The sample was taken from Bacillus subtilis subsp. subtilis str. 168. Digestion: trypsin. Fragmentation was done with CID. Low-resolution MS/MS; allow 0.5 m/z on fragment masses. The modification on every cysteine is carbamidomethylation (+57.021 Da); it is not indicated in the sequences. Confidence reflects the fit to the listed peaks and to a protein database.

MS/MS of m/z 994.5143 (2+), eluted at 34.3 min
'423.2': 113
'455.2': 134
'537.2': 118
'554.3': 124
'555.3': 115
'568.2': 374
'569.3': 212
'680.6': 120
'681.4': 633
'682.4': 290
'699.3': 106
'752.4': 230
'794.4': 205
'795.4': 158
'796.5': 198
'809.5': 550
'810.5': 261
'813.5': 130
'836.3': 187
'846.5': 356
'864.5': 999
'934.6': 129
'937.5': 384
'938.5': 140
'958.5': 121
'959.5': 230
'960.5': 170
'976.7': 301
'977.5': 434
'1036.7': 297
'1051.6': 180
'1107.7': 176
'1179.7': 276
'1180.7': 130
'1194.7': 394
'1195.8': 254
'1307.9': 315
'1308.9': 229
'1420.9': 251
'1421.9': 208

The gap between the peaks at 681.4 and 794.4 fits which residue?
It works out to 113.0, which fits leucine or isoleucine (L/I) (residue mass 113.1).

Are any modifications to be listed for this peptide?
None to report.

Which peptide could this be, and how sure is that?
DSDHIILSAVQPETVAHR (very high)

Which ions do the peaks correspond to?
809.5	y(7)
937.5	y(8)
1036.7	y(9)
1107.7	y(10)
554.3	y(10)^2
1194.7	y(11)
1307.9	y(12)
1420.9	y(13)
836.3	y(15)^2
455.2	b(4)
568.2	b(5)
681.4	b(6)
794.4	b(7)
1051.6	b(10)
1179.7	b(11)
682.4	b(6) iso1
810.5	y(7) iso1
938.5	y(8) iso1
1180.7	b(11) iso1
1195.8	y(11) iso1
1308.9	y(12) iso1
1421.9	y(13) iso1